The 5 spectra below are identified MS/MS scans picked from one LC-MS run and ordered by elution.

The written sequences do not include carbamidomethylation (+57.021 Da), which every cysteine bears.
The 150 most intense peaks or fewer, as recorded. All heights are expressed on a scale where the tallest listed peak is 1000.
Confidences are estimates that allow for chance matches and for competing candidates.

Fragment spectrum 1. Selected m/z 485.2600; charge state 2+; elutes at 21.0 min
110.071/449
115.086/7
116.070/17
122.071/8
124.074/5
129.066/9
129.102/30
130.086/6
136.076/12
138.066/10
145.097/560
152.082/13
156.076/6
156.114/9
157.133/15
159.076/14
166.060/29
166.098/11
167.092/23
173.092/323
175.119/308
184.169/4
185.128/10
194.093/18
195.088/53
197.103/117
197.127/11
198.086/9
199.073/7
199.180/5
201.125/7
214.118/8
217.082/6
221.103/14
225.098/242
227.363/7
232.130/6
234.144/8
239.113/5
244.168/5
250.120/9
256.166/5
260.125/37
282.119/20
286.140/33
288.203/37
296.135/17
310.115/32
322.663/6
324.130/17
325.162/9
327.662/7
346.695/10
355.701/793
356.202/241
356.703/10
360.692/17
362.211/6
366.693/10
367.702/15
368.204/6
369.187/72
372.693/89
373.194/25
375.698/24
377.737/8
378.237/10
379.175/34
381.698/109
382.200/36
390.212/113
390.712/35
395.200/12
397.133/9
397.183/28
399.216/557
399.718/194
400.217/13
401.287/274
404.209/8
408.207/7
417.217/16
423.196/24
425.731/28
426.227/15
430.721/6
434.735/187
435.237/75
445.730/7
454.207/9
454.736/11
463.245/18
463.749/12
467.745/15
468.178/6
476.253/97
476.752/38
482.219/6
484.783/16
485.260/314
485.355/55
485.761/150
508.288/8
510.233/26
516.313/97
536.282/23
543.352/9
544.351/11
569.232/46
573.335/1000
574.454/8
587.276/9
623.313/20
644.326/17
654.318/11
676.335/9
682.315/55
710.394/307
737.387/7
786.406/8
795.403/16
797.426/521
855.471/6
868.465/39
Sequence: TASHGDLIR, high
Mods: none; Molecular formula: C40H68N14O14; Calculated mass: 968.5039 Da
Fragment ions:
175.12	y1
288.20	y2
401.29	y3
516.31	y4
573.34	y5
710.39	y6
355.70	y6^2+
797.43	y7
399.22	y7^2+
868.47	y8
434.74	y8^2+
173.09	b2
260.13	b3
397.18	b4
454.21	b5
569.23	b6
682.32	b7
795.40	b8
346.70	y6-H2O^2+
390.21	y7-H2O^2+
425.73	y8-H2O^2+
426.23	y8-NH3^2+
379.18	b4-H2O
145.10	a2
232.13	a3
369.19	a4
654.32	a7
476.25	precursor-H2O^2+
485.26	precursor^2+
159.08	internal AS
167.09	internal HG-CO
195.09	internal HG
197.10	internal SH-CO
225.10	internal SH
282.12	internal SHG
286.14	internal GDL
296.14	internal ASH
310.12	internal HGD
423.20	internal HGDL
110.07	imm H
356.20	y6^2+ 13C
356.70	y6^2+ 13C2
390.71	y7-H2O^2+ 13C
399.72	y7^2+ 13C
400.22	y7^2+ 13C2
435.24	y8^2+ 13C
476.75	precursor-H2O^2+ 13C
485.76	precursor^2+ 13C

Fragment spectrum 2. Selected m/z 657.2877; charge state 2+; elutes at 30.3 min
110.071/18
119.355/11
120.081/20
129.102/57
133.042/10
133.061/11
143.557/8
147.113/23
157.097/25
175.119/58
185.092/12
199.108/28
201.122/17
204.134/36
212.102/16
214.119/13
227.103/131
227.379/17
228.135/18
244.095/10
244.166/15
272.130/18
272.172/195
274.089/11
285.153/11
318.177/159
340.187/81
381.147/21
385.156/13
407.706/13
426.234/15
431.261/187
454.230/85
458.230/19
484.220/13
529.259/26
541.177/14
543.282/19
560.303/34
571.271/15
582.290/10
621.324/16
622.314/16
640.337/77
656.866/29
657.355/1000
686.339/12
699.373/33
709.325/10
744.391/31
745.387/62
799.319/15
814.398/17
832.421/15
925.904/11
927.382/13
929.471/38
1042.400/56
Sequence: (-17.03)-QFGSVCHQDPR, fairly high
Mods: cyclisation to pyroglutamate on the N-terminus; Molecular formula: C55H80N18O18S; Calculated mass: 1312.5619 Da
Fragment ions:
175.12	y1
272.17	y2
799.32	b7
927.38	b8
1042.40	b9
385.16	b4-H2O
484.22	b5-H2O
110.07	imm H
120.08	imm F
133.04	imm C(cam)

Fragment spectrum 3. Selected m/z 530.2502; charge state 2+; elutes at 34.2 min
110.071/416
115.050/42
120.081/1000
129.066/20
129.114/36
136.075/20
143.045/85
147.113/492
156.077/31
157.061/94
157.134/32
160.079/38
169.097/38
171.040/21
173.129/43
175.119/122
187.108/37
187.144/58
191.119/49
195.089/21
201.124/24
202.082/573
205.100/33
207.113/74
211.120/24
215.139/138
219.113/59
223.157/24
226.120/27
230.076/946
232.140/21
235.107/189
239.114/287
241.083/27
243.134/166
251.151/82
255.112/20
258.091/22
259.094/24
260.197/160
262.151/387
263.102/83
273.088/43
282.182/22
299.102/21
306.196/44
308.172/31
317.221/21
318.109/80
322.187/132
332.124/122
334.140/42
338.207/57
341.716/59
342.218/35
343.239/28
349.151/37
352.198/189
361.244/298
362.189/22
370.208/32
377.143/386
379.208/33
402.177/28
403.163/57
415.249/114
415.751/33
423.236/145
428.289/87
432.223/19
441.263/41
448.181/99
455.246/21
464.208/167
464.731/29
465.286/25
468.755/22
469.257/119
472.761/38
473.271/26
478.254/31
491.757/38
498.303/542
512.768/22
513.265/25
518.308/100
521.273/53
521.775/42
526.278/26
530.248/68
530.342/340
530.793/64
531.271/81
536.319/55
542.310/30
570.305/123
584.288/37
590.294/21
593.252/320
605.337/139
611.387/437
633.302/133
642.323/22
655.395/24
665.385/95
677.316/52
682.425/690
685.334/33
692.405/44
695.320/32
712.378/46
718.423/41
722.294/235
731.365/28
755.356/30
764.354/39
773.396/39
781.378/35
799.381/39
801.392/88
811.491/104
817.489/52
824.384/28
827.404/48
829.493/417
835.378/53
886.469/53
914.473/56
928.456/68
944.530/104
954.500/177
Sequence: (-17.03)-QILEESDSR, fairly high
Mods: cyclisation to pyroglutamate on the N-terminus; Molecular formula: C43H70N12O19; Calculated mass: 1058.4880 Da
Fragment ions:
175.12	y1
262.15	y2
464.21	y4
593.25	y5
722.29	y6
835.38	y7
338.21	b3
207.11	b2-H2O
530.25	precursor^2+
129.11	imm R
Further peaks fit a co-eluting peptide: NDFAIHTLK, 2+, precursor 529.78. Ions: y1 147.11, b2 230.08, y2 260.20, y3 361.24, b3 377.14, b4 448.18, y4 498.30, y5 611.39, y6 682.43, y7 829.49

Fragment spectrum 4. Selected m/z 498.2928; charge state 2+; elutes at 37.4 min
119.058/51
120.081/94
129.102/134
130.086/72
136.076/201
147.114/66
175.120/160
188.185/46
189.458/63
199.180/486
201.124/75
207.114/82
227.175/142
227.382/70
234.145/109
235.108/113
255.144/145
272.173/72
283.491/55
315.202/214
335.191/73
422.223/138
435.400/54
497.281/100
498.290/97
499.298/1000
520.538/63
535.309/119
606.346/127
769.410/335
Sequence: ILYALSTSK, high
Mods: none; Molecular formula: C46H78N10O14; Calculated mass: 994.5699 Da
Fragment ions:
147.11	y1
234.15	y2
335.19	y3
422.22	y4
535.31	y5
606.35	y6
769.41	y7
227.18	b2
129.10	y1-H2O
130.09	y1-NH3
199.18	a2
498.29	precursor^2+
201.12	internal LS
207.11	internal YA-CO
235.11	internal YA
136.08	imm Y

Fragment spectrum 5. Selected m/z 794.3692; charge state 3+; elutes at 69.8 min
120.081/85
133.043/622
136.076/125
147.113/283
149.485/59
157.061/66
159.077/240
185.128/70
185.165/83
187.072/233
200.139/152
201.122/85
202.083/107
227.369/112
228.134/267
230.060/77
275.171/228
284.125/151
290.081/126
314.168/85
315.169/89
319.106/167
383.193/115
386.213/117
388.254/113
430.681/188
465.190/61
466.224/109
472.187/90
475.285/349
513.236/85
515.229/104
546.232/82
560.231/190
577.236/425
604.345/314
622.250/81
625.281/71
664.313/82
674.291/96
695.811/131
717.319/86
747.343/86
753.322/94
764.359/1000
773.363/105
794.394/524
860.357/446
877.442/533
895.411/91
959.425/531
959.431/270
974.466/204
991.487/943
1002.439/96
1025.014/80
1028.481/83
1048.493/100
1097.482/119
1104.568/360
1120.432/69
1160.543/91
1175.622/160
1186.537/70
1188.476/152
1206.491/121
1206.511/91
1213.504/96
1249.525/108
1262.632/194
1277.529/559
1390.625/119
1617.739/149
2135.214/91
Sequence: GEM(+15.99)SRPGEVCSALNLCESLQK, high
Mods: oxidation on M3; Molecular formula: C95H161N29O36S3; Calculated mass: 2380.0821 Da
Fragment ions:
147.11	y1
275.17	y2
388.25	y3
475.29	y4
764.36	y6
877.44	y7
991.49	y8
1104.57	y9
1175.62	y10
1262.63	y11
187.07	b2
577.24	b5
674.29	b6
860.36	b8
430.68	b8^2+
959.43	b9
560.23	b10^2+
1206.49	b11
1277.53	b12
1390.63	b13
695.81	b13^2+
1617.74	b15
747.34	y6-NH3
974.47	y8-NH3
1188.48	b11-H2O
159.08	a2
1249.53	a12
185.13	internal AL
200.14	internal LN-CO
201.12	internal SL
228.13	internal LN
284.13	internal PGE
290.08	internal CE
319.11	internal CSA
383.19	internal PGEV
133.04	imm C(cam)

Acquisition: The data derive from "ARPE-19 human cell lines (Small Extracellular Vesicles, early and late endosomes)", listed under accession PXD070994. In terms of species, the sample is from Homo sapiens. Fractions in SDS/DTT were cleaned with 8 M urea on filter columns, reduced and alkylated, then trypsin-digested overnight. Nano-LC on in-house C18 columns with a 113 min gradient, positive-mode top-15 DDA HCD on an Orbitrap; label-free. Sample details: strain: ARPE-19; material: late endosomes; genotype: wild type. Proteins were proteolysed with trypsin. Instrument used: Q Exactive HF.